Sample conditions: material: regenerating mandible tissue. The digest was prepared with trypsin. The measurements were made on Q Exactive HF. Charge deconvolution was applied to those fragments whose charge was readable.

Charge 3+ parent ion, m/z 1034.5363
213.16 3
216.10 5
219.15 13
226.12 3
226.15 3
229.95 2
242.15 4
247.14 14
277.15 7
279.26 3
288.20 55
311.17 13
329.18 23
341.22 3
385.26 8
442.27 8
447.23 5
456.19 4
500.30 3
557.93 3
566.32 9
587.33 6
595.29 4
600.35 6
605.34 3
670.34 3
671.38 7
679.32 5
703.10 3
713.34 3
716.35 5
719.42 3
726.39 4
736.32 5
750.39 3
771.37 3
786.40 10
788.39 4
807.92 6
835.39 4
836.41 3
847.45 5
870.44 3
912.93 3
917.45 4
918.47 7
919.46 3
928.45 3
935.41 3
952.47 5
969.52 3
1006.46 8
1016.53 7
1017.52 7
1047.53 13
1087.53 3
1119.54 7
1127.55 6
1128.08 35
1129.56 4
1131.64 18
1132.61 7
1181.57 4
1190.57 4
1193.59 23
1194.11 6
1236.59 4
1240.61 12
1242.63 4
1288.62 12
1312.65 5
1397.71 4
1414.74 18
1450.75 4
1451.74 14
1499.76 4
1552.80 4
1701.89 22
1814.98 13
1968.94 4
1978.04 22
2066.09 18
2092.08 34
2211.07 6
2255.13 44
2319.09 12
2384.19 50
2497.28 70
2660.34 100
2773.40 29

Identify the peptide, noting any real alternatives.
LSQLYLEYNYISSIPADFLSQRPDLR
Confidence in the match: 99%

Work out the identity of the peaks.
{"y2 +LR": 288.20, "y9": 1131.64, "y9++": 566.32, "y12 +PAD": 1414.74, "y14++ +SI": 807.92, "y15 +S": 1701.89, "y16 +I": 1814.98, "y17 +Y": 1978.04, "y18 +N": 2092.08, "y19 +Y": 2255.13, "y19++": 1128.08, "y20 +E": 2384.19, "y21 +L": 2497.28, "y22 +Y": 2660.34, "y23 +L": 2773.40, "b3 +LSQ": 329.18, "b4 +L": 442.27, "b5 +Y": 605.34, "b7 +LE": 847.45, "y12-NH3": 1397.71, "y21-NH3++": 1240.61, "b3-H2O": 311.17, "b5-H2O": 587.33, "internal SQ": 216.10, "internal QL": 242.15, "internal LY": 277.15, "internal ADFL": 447.23}

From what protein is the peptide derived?
Fibromodulin (fmodb, A0AC58GBG6), residues 232 to 257.

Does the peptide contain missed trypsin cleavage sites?
None.